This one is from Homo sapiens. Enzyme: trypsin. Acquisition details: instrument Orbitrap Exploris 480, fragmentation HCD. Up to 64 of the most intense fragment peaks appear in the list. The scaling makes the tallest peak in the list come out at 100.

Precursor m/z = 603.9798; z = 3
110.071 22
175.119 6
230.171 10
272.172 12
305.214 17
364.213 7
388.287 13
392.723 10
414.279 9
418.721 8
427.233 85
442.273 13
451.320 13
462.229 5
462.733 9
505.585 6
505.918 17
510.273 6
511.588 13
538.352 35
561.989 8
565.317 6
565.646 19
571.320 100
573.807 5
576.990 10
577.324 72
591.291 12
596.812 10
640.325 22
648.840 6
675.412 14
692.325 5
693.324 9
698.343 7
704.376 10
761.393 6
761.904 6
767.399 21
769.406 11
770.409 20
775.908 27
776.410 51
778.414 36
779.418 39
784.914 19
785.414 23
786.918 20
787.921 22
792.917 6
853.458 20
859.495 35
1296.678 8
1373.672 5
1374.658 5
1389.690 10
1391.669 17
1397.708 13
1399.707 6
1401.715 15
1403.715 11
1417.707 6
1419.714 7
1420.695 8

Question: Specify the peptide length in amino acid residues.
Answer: Length: 10 residues.

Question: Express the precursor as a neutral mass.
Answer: That works out to 1808.918 Da: (m/z − 1.00728) × 3.

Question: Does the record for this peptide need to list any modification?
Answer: Yes: a TMTpro tag on the N-terminus, phosphorylation on S5 and a TMTpro tag on K10.

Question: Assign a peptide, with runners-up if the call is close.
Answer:
* [TMTpro]-HERGS[Phospho]PSHSK[TMTpro] (0.99)

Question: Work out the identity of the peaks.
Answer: y1 (451.320), y2 (538.352), y3 (675.412), y5 (859.495), b1 (442.273), b2 (571.320), b3^2+ (364.213), b4^2+ (392.723), b5-H3PO4 (853.458), b5-H3PO4^2+ (427.233), a1 (414.279), imm(H) (110.071), cleaved tag (305.214)

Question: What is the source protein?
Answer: Mediator of RNA polymerase II transcription subunit 1 (MED1, Q15648), residues 1443 to 1452.

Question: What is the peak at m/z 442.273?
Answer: The annotation at m/z 442.273 is b1, which stands for the first residue (H), charge 1+.

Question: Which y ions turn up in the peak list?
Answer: y1, y2, y3 and y5.

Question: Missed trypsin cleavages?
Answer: 1, located after R3.